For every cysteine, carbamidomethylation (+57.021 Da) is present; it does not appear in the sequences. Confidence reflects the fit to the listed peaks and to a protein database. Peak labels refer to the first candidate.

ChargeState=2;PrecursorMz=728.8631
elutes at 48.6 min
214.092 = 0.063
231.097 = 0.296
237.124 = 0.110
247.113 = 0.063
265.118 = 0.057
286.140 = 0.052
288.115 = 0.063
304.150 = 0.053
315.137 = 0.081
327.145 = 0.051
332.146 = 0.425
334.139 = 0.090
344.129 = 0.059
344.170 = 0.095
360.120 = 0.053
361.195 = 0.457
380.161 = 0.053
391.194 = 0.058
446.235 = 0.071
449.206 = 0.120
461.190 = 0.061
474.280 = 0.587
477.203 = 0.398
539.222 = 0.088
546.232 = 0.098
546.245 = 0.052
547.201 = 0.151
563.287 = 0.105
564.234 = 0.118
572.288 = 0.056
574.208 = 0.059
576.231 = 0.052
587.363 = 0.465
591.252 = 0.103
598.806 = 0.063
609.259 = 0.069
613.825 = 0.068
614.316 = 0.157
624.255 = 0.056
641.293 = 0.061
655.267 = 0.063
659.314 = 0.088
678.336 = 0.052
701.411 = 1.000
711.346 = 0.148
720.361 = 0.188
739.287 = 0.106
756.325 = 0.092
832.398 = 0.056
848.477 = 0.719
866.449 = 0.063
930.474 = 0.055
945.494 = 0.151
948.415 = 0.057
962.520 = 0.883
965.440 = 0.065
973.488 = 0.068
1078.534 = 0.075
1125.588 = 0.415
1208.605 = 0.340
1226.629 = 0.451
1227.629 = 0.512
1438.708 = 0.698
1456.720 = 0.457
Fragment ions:
231.097  b2
237.124  int TY-28
265.118  int TY
304.150  a3
332.146  b3
344.170  y2-17
361.195  y2
474.280  y3
477.203  b4-18
539.222  int YNFN
563.287  y8(2+)
587.363  y4
591.252  b5-18
609.259  b5
613.825  y9(2+)
678.336  y10(2+)
701.411  y5
720.361  parent-17(2+)
739.287  b6-17
756.325  b6
848.477  y6
945.494  y7-17
962.520  y7
965.440  b8-18
1078.534  b9-18
1125.588  y8
1208.605  y9-18
1226.629  y9
1227.629  y9 13C
1456.720  parent
First choice: TETYNFNLLWR 0.99
Molecular formula: C68H97N17O19; Calculated mass: 1455.7147 Da; Matched intensity: 74%; Backbone bonds with an ion: 9 of 10; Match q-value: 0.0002; Precursor neutral mass: 1455.712 Da; Residues the ladder does not order: W10-R11

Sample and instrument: The sample was obtained from Caulobacter vibrioides NA1000. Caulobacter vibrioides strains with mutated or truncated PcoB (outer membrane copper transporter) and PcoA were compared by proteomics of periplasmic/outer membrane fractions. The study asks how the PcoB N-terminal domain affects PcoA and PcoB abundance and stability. The sample: strain: NA1000; medium: PYE. The proteins had been digested by trypsin. The peptides were measured on timsTOF Pro.